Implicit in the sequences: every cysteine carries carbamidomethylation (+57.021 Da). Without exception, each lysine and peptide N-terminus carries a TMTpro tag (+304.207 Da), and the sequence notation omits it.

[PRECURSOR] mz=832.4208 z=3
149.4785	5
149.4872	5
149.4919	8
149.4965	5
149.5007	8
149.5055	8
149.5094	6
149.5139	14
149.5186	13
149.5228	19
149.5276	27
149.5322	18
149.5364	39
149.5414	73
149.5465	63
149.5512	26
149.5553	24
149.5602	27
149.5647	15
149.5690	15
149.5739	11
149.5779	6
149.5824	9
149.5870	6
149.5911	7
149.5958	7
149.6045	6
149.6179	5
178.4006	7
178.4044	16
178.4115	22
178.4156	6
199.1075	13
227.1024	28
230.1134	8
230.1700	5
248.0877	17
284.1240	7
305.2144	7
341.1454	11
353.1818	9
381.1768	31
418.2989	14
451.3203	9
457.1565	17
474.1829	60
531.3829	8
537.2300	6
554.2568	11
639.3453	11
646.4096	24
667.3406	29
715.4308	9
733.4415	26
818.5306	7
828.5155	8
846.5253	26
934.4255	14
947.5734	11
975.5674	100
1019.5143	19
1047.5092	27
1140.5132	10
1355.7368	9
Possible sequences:
- LLDSLEPPGEPGPSTNIPEND (highly likely)
Modified residues: only the fixed ones | Chemical formula: C102[13C]7H172N24[15N]2O40 | Precursor mass error: +0.2 ppm | Taxon: Homo sapiens | Observed mass: 2494.241 Da | Residues the ladder does not order: P7-E10, P11-I17, P18-E19, N20-D21
Fragment annotation: y2 at 248.09 | y4 at 474.18 | y11 at 1140.51 | b1 at 418.30 | b2 at 531.38 | b3 at 646.41 | b4 at 733.44 | b5 at 846.53 | b6 at 975.57 | b10 at 1355.74 | y4-NH3 at 457.16 | b4-H2O at 715.43 | b5-H2O at 828.52 | a5 at 818.53 | a6 at 947.57 | int PGE at 284.12 | int PEN at 341.15 | int EPPG at 381.18 | int PGPSTN at 554.26 | tag ion at 305.21

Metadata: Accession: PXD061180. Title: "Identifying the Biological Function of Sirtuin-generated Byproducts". The origin of the sample is Homo sapiens. The sample: strain: HCT116; material: cell lysate; extract: soluble fraction after 48-58 °C heat gradient; multiplexed treatments: water control, O-acetyl-ADP-ribose, ADP-ribose, nicotinamide, NAD, AMP (1 mM each). The protease here was trypsin. Spectra from Orbitrap Fusion Lumos, fragmentation method HCD.